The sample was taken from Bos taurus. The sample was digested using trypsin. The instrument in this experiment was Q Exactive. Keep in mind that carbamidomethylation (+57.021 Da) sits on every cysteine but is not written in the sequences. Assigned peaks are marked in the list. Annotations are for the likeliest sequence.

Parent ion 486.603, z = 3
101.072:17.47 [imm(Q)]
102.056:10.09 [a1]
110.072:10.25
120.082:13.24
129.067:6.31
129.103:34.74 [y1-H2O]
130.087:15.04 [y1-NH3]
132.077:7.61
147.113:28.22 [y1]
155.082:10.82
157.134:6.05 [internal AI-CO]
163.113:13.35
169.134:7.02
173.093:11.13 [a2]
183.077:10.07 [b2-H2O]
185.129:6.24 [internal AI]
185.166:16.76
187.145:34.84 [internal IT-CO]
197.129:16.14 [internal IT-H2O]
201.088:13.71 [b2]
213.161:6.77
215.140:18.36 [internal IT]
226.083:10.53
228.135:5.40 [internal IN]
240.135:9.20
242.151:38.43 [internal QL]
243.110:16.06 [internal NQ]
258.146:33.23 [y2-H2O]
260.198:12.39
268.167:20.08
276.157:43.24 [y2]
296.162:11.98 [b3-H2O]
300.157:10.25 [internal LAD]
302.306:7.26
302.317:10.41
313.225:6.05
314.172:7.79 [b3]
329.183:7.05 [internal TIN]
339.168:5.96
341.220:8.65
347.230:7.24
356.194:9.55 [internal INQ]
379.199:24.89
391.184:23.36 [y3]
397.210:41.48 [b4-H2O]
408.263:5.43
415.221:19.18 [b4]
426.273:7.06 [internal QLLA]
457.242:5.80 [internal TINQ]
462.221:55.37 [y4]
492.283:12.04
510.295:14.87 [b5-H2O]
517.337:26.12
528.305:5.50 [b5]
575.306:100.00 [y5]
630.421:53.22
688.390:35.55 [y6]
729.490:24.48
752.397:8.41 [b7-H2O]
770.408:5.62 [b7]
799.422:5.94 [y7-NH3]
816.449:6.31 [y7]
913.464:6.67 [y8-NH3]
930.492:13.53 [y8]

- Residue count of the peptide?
  It contains 13 residues.

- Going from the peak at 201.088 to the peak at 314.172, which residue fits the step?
  The interval measures 113.084 and matches leucine or isoleucine (L/I), residue mass 113.084.

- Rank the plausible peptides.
  EAITINQLLADEK
Chance of being right: 99%

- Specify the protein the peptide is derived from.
  Protein-arginine deiminase (PADI6, A0AAA9TGP5), residues 536 to 548.

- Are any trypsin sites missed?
  Missed sites: 0.